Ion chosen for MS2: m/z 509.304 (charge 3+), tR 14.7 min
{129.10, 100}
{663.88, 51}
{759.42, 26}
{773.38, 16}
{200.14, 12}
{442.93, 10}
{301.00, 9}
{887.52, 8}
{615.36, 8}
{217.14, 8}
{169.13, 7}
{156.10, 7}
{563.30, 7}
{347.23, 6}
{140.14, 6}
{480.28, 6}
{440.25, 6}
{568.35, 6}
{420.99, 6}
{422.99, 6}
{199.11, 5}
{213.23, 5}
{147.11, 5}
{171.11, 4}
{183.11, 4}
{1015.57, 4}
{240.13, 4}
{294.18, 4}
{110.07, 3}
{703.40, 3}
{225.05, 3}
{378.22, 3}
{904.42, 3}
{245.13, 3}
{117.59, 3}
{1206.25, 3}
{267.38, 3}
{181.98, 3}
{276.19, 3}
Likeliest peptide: AKPTLQKPVSEK[+72.0211]K (fairly confident)
Modifications: lactylation on K12
Calculated mass: 1524.8875 Da
Intensity explained: 67%
Bonds covered: 8 of 12
Neutral mass: 1524.890 Da
Order not fixed by the main ion series: A1-K2, T4-L5, P8-V9, S10-E11
Assignments: 129.10 is y(1)-H2O | 663.88 is y(11)++ | 759.42 is y(6) | 200.14 is b(2) | 442.93 is y(11)+++ | 887.52 is y(7) | 615.36 is y(10)++ | 563.30 is y(4) | 347.23 is y(2) | 440.25 is internal-PTLQ | 568.35 is internal-PTLQK | 147.11 is y(1) | 183.11 is b(2)-NH3 | 1015.57 is y(8)

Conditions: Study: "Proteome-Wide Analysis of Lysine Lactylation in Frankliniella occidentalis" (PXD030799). Sample from Frankliniella sp. BIOUG14947-G11. The sample: material: whole insect; extract: anti-lactyllysine immunoaffinity enrichment. Protein digestion was performed with trypsin. Instrument: Q Exactive HF; fragmentation: HCD.